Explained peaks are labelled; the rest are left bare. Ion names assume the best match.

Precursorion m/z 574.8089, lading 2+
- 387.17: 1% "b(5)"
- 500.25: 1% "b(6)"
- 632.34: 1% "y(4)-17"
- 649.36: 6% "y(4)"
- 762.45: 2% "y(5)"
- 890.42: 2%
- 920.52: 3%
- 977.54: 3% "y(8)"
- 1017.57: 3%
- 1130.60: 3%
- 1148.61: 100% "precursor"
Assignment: GNSAGIK(hib)LM(ox)R, tentative, 40%
Neutral mass: 1147.603 Da

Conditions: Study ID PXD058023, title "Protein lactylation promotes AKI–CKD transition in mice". In terms of species, the sample is from Mus musculus. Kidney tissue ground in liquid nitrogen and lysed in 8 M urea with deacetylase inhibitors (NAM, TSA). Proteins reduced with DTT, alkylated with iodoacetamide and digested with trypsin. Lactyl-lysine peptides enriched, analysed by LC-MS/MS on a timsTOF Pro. Sample conditions: material: kidney. The enzyme used for digestion was trypsin. Data were collected on timsTOF Pro. Multiply charged fragments may be listed at their singly charged m/z, since the data were charge-deconvoluted.